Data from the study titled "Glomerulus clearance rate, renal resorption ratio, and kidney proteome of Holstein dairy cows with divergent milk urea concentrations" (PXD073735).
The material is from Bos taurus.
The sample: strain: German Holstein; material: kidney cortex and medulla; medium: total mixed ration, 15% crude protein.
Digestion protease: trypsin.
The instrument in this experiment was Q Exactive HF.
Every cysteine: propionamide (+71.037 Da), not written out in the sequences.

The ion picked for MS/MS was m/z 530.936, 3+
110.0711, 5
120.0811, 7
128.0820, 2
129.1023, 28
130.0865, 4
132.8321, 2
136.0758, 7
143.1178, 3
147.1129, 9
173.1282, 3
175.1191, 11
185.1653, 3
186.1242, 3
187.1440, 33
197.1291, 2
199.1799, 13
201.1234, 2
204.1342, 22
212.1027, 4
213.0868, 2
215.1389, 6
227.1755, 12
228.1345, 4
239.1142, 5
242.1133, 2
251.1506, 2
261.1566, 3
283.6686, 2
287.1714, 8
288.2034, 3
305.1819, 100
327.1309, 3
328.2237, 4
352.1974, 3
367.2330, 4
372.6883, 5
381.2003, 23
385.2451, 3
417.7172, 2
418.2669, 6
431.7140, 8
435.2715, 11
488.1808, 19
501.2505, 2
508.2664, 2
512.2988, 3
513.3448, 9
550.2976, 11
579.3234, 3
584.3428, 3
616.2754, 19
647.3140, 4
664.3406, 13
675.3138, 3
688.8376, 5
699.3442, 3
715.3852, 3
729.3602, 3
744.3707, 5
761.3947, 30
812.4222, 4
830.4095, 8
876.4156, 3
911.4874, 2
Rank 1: TLKPGSMDPNDFLR
Match confidence: near certain
Mods: none
Formula: C69H111N19O22S
Calculated monoisotopic mass: 1589.7872 Da
Share of listed intensity explained: 43%
Stretches of unproven order: T1-L2, K3-S6
Labelled peaks: 120.08 -> immonium F; 175.12 -> y1; 187.14 -> a2; 197.13 -> b2-H2O; 215.14 -> b2; 242.11 -> PGS internal; 283.67 -> b6-H2O^2; 288.20 -> y2; 327.13 -> DPN internal; 372.69 -> y6-NH3^2; 381.20 -> y6^2; 435.27 -> y3; 488.18 -> PGSMD internal; 550.30 -> y4; 584.34 -> b6; 616.28 -> y11-NH3^2; 647.31 -> y5-NH3; 664.34 -> y5; 688.84 -> y12^2; 715.39 -> b7; 744.37 -> y6-NH3; 761.39 -> y6; 830.41 -> b8; 876.42 -> y7